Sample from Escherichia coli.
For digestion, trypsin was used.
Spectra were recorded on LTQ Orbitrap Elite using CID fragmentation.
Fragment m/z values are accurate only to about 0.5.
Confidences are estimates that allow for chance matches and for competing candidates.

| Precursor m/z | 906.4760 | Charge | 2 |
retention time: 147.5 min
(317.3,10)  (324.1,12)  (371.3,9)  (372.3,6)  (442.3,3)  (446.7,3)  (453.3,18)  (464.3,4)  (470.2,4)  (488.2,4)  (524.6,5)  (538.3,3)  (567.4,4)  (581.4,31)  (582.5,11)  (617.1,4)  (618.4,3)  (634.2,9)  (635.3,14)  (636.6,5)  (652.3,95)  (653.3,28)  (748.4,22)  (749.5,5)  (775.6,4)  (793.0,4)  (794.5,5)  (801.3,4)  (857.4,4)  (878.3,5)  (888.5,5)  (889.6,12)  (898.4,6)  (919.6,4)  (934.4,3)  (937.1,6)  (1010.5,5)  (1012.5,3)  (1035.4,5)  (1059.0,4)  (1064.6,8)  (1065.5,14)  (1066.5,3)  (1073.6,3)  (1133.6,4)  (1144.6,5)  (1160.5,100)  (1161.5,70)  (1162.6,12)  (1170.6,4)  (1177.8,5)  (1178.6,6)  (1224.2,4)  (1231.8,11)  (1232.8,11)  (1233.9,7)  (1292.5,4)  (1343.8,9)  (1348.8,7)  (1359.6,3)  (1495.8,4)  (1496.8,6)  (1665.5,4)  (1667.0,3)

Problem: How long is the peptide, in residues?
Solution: 16 amino acid residues.

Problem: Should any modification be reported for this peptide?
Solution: Modified: yes (cyclisation to pyroglutamate on the N-terminus).

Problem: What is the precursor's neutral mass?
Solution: Take the m/z, subtract 1.00728, multiply what remains by 2, and you get 1810.937 Da.

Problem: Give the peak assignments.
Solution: 317.3 (y3); 464.3 (y4); 748.4 (y7); 1160.5 (y10); 1231.8 (y11); 1359.6 (y12); 324.1 (b3); 453.3 (b4); 581.4 (b5); 652.3 (b6); 878.3 (b8); 1064.6 (b9); 1177.8 (b10); 1348.8 (b12); 1495.8 (b13); 618.4 (y6-NH3); 634.2 (b6-H2O); 635.3 (y6 or b6-NH3); 582.5 (b5 M+1); 653.3 (b6 M+1); 1161.5 (y10 M+1)

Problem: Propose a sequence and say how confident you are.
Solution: [-17.0265]-QVLEQAPEWLNGFVAK
Certainty: high
Alternative assignments: none

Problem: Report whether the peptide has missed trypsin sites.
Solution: Count: 0.

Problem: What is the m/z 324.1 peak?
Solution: Peak m/z 324.1 -> b3: the first 3 residues (QVL), charge 1+.

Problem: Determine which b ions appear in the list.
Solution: b3, b4, b5, b6, b8, b9, b10, b12 and b13.

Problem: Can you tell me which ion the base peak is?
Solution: The signal at m/z 1160.5 corresponds to y10, namely the last 10 residues (PEWLNGFVAK), charge 1+.